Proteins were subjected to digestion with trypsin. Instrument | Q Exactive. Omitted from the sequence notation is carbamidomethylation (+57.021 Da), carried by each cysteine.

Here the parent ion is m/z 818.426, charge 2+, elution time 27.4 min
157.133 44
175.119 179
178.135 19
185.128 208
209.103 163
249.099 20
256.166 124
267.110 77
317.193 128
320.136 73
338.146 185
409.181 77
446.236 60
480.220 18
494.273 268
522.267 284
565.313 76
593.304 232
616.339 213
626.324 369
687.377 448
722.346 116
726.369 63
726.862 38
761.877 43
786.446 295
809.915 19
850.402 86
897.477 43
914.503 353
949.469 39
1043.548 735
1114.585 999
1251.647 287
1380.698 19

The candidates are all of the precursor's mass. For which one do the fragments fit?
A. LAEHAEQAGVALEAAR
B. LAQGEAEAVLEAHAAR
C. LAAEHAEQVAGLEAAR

LAAEHAEQVAGLEAAR, listed as C. How many b and y ions match? 11 for A, 5 for B and 21 for C.

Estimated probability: 0.99
Ions assigned: y11 (1114.585), y10 (1043.548), y7 (687.377), y12^2 (626.324), y9 (914.503), y8 (786.446), y12 (1251.647), b5 (522.267), a5 (494.273), b6 (593.304), y6 (616.339), b2 (185.128), internal-AEH (338.146), y1 (175.119), internal-HA (209.103), y3 (317.193), b3 (256.166), b7 (722.346), b8 (850.402), internal-AAEH (409.181), internal-EH (267.110), a6 (565.313), internal-AEH-H2O (320.136), y14^2 (726.369), y4 (446.236), a2 (157.133), y15^2 (761.877), y9-NH3 (897.477), b9 (949.469), internal-EH-H2O (249.099), prec-NH3^2 (809.915), y13 (1380.698)